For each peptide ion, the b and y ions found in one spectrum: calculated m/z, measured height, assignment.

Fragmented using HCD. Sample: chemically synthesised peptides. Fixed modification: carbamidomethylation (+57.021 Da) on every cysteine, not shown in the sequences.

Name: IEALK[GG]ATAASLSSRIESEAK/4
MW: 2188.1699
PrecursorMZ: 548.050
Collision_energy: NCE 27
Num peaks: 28
147.113 8 y1
218.150 15 y2
243.134 55 b2
314.171 23 b3
335.200 4 b5++
370.719 2 b6++
421.243 7 b7++
434.225 2 y4
456.761 4 b8++
460.246 5 y8++
483.923 5 y14+++
503.762 23 y9++
560.304 23 y10++
588.315 30 y16+++
603.820 74 y11++
626.009 21 y17+++
639.338 100 y12++
649.688 70 y18+++
669.393 6 b5
674.857 89 y13++
676.351 3 y6
692.703 22 y19+++
725.381 57 y14++
740.430 9 b6
760.899 67 y15++
841.478 7 b7
881.968 17 y16++
912.515 4 b8

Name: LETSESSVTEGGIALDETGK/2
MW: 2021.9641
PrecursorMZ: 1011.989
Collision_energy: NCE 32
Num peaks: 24
147.113 4 y1
204.134 22 y2
243.134 59 b2
305.182 30 y3
344.182 21 b3
431.214 8 b4
434.225 31 y4
549.251 62 y5
560.256 8 b5
647.288 4 b6
662.336 42 y6
733.373 72 y7
833.389 4 b8
846.457 10 y8
903.478 24 y9
960.500 76 y10
1089.542 34 y11
1190.590 100 y12
1289.658 27 y13
1376.690 26 y14
1463.722 34 y15
1592.765 8 y16
1679.797 7 y17
1780.845 3 y18

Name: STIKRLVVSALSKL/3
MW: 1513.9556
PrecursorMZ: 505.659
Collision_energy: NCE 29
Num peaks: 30
132.102 72 y1
189.087 54 b2
260.197 52 y2
293.687 9 b5++
309.695 4 y6++
347.229 39 y3
350.229 4 b6++
359.229 9 y7++
399.763 50 b7++
449.298 28 b8++
460.313 24 y4
492.814 22 b9++
528.332 80 b10++
531.350 22 y5
543.356 15 y10++
584.874 74 b11++
586.367 7 b5
607.403 78 y11++
618.382 83 y6
628.390 93 b12++
663.945 100 y12++
692.438 35 b13++
699.451 7 b6
717.451 37 y7
798.520 26 b7
897.588 15 b8
984.620 9 b9
1055.657 22 b10
1168.741 13 b11
1255.773 7 b12

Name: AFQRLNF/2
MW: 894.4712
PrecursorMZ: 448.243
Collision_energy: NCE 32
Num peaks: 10
166.086 15 y1
219.113 9 b2
252.140 1 b4++
280.129 3 y2
503.272 15 b4
549.314 18 y4
616.357 8 b5
677.373 100 y5
730.399 16 b6
824.441 13 y6

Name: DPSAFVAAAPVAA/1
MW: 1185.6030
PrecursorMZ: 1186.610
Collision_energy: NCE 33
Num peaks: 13
161.092 2 y2
213.087 6 b2
260.160 2 y3
300.119 11 b3
357.213 45 y4
371.156 38 b4
428.250 11 y5
518.225 100 b5
617.293 84 b6
688.330 91 b7
759.367 86 b8
830.404 36 b9
1071.583 5 y12

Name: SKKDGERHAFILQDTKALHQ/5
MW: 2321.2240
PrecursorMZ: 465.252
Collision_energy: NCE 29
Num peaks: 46
147.076 23 y1
216.134 11 b2
230.132 1 b4++
284.135 23 y2
298.679 9 y5++
313.498 3 b8+++
337.177 9 b9+++
344.229 2 b3
349.203 70 y6++
386.200 17 b10+++
389.556 1 y10+++
397.219 6 y3
401.214 2 b7++
406.717 4 y7++
423.895 9 b11+++
438.579 2 y11+++
459.256 10 b4
461.589 5 b12+++
468.257 38 y4
469.744 26 b8++
470.746 17 y8++
504.276 8 b13+++
505.262 58 b9++
507.944 2 y13+++
516.278 2 b5
527.288 41 y9++
542.618 16 b14+++
576.301 6 b15+++
578.797 100 b10++
583.830 16 y10++
596.352 9 y5
618.999 2 b16+++
635.339 76 b11++
642.678 11 b17+++
657.364 7 y11++
660.341 3 y17+++
680.373 7 b18+++
691.881 32 b12++
692.883 10 y12++
697.399 6 y6
755.910 6 b13++
812.426 12 y7
813.423 8 b14++
863.947 4 b15++
940.485 5 y8
1053.569 2 y9

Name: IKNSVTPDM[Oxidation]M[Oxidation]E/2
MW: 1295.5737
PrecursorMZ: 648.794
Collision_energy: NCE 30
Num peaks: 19
148.060 14 y1
242.186 12 b2
295.096 35 y2
356.229 6 b3
442.131 16 y3
443.261 3 b4
501.750 7 b9++
542.330 17 b5
557.158 5 y4
575.268 4 b10++
643.377 32 b6
654.211 100 y5
755.259 40 y6
854.327 2 y7
855.457 5 b8
1002.492 7 b9
1055.402 2 y9
1149.528 2 b10
1183.497 3 y10

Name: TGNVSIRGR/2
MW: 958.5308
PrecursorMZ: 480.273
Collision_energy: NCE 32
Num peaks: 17
159.076 49 b2
175.119 88 y1
232.140 28 y2
251.166 5 y4++
273.119 100 b3
294.682 11 y5++
344.217 19 y6++
372.188 11 b4
388.242 7 y3
401.238 28 y7++
429.749 54 y8++
501.326 11 y4
588.358 46 y5
687.426 14 y6
728.405 14 b7
785.426 21 b8
858.490 4 y8

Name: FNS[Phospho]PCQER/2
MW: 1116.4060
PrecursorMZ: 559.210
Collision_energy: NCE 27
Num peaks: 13
175.119 14 y1
262.119 45 b2
304.162 14 y2
345.155 20 y5++
428.655 2 y6++
429.117 27 b3
432.220 17 y3
485.676 23 y7++
592.251 14 y4
689.304 100 y5
814.259 3 b6
856.302 37 y6
970.345 12 y7

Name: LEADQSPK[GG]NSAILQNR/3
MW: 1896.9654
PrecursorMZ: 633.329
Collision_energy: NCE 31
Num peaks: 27
175.119 6 y1
243.134 59 b2
265.656 2 y4++
289.162 12 y2
314.171 8 b3
322.198 3 y5++
417.220 29 y3
429.198 6 b4
530.305 67 y4
557.257 4 b5
579.323 5 y9++
627.849 100 y10++
643.389 53 y5
644.289 8 b6
671.365 23 y11++
714.426 29 y6
735.395 4 y12++
741.341 4 b7
792.908 5 y13++
801.458 26 y7
828.427 21 y14++
892.948 6 y15++
915.501 32 y8
983.479 3 b8
1157.639 3 y9
1254.691 15 y10
1341.723 4 y11

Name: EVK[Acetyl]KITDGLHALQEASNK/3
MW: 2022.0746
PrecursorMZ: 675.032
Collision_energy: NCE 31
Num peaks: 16
147.113 14 y1
261.156 2 y2
399.224 3 b3
419.225 3 y4
499.257 11 y9++
582.325 3 b10++
584.309 4 y11++
617.843 3 b11++
674.385 100 b12++
692.347 7 y13++
748.889 9 y14++
789.410 7 y7
812.936 7 y15++
838.454 3 b15++
860.447 11 y8
897.989 8 y16++